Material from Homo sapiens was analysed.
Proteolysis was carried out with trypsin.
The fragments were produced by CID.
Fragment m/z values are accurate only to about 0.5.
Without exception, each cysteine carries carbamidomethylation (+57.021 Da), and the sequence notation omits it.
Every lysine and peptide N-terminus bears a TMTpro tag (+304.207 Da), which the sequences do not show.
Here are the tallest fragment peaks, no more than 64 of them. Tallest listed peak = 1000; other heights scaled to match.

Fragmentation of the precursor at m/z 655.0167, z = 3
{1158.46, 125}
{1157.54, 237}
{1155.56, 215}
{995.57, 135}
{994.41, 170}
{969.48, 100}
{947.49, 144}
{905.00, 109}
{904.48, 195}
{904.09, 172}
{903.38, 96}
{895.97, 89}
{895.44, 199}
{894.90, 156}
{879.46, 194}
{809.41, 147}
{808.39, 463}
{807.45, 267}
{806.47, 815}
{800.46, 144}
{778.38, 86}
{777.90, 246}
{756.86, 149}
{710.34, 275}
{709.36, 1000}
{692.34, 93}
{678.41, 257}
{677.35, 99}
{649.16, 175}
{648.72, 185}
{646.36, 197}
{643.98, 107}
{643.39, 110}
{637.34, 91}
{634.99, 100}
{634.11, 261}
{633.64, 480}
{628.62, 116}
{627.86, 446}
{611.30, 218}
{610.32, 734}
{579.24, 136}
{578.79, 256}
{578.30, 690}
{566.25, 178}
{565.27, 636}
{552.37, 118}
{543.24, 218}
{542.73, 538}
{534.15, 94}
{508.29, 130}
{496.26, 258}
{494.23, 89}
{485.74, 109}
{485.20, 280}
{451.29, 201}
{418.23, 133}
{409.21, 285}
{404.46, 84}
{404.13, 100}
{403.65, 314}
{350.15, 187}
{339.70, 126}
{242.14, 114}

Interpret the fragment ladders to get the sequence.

Neutral mass 1962.028 Da (precursor m/z 655.0167, 3+).

Reading from the C-terminal end, the y series starts at water plus a proton (19.018):
y? 409.21: +390.19 = a gap, left open
y? 496.26: +87.05 = S
y? 610.32: +114.06 = N
y? 709.36: +99.04 = V
y? 808.39: +99.03 = V
y? 879.46: +71.07 = A
y? 994.41: +114.95 = D
y? 1157.54: +163.13 = Y
From the last y ion up to MH+: 805.50 = a gap, left open

b ladder, read from the N-terminal end, beginning with a proton (1.007):
b1 418.23: +417.22 = L/I with the terminal +304.21
b2 565.27: +147.04 = perhaps F, or M(+15.99)
b3 678.41: +113.14 = L/I
b4 806.47: +128.06 = Q
b5 969.48: +163.01 = Y
b? 1155.56: +186.08 = perhaps W, or A + D, or E + G, or S + V (order unknown)

Together the steps give L<147.04>LQYDAVVNS<390.19>, with each open stretch written as its mass. L = Leu or Ile.

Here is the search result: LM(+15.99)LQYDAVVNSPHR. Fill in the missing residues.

- M(+15.99): calculated 147.035, observed 147.04
- PHR: calculated 390.213, observed 390.19
Total: 1962.032 Da calculated, 1962.028 Da from the precursor.

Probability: 99%
Annotation: 409.21 = y3; 418.23 = b1; 496.26 = y4; 542.73 = b6 2+; 565.27 = b2; 566.25 = b2 13C; 578.30 = b7 2+; 610.32 = y5; 611.30 = y5 13C; 627.86 = b8 2+; 643.39 = y11 2+; 649.16 = parent-H2O 3+; 677.35 = b9 2+; 678.41 = b3; 692.34 = y6-NH3; 709.36 = y6; 710.34 = y6 13C; 777.90 = b11 2+; 806.47 = b4; 807.45 = b4 13C; 808.39 = y7; 809.41 = y7 13C; 879.46 = y8; 895.44 = b13 2+; 969.48 = b5; 994.41 = y9; 995.57 = y9 13C; 1155.56 = b7; 1157.54 = y10; 1158.46 = y10 13C